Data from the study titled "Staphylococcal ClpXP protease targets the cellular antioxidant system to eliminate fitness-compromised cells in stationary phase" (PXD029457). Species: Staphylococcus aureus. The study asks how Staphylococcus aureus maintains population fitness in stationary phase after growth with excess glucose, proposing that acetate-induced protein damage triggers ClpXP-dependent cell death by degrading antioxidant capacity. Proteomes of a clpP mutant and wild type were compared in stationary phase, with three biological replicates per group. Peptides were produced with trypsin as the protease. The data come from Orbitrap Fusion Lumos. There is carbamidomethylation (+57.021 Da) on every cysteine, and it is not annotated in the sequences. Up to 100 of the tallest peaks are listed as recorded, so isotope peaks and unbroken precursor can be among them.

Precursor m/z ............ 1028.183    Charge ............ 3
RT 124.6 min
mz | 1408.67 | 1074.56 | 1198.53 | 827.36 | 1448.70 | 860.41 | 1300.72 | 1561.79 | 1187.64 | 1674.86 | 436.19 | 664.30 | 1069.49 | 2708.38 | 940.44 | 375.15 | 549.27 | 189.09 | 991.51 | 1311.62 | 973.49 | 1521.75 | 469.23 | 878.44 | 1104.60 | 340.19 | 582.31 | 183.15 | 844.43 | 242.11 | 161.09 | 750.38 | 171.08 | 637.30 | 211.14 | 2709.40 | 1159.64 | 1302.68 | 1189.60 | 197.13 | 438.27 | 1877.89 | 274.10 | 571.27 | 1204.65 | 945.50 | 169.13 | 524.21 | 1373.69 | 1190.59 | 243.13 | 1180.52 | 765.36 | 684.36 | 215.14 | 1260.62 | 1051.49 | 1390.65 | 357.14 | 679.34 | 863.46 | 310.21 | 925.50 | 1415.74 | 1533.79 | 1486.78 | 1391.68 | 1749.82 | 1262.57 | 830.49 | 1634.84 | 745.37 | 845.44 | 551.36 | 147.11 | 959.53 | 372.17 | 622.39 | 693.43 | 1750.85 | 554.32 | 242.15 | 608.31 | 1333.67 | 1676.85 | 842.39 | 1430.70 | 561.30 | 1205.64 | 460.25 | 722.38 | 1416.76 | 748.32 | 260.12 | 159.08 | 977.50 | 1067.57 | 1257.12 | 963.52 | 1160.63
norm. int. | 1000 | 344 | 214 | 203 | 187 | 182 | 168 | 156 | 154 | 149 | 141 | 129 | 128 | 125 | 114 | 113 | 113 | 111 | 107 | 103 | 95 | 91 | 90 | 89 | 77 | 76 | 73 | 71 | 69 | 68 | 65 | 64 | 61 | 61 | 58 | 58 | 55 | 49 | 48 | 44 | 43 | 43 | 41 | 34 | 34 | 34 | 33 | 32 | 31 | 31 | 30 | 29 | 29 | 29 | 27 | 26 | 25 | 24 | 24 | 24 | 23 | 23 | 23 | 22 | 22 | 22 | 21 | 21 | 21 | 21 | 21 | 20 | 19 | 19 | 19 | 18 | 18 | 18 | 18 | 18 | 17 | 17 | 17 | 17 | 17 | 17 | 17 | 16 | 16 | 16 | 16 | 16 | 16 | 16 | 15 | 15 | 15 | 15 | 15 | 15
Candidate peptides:
1) TSADPVLQIAAHEDIIPLEELYDICEK, probability 99%
Mods: only the fixed ones
Matched intensity: 66%
Bond coverage: 21 of 26
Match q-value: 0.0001
Source protein: Phosphopentomutase (deoB, P63925)
Residues: 153-179
Order not shown by the fragments: T1-S2, P5-V6, Q8-I9, C25-E26
Peaks accounted for: 147.11 (y1), 159.08 (int SA), 161.09 (a2), 169.13 (int PV-CO), 171.08 (b2-H2O), 183.15 (int IP-CO), 189.09 (b2), 197.13 (int PV), 211.14 (int IP), 215.14 (int LE-CO), 242.11 (b3-H2O), 242.15 (int LQ), 243.13 (int LE), 260.12 (b3), 274.10 (int SAD), 310.21 (int PVL), 340.19 (int PLE), 357.14 (b4-H2O), 372.17 (int LEE), 375.15 (b4), 436.19 (y3), 438.27 (int PVLQ), 469.23 (int PLEE), 549.27 (y4), 551.36 (int PVLQI), 571.27 (b6), 582.31 (int PLEEL), 622.39 (int PVLQIA), 664.30 (y5), 684.36 (b7), 827.36 (y6), 925.50 (b9), 940.44 (y7), 1051.49 (y8-H2O), 1067.57 (b11), 1069.49 (y8), 1180.52 (y9-H2O), 1198.53 (y9), 1204.65 (b12), 1311.62 (y10), 1333.67 (b13), 1390.65 (y11-H2O), 1408.67 (y11), 1430.70 (b14-H2O), 1448.70 (b14), 1521.75 (y12), 1533.79 (a15), 1561.79 (b15), 1634.84 (y13), 1674.86 (b16), 2708.38 (y23), 2709.40 (y23 M+1)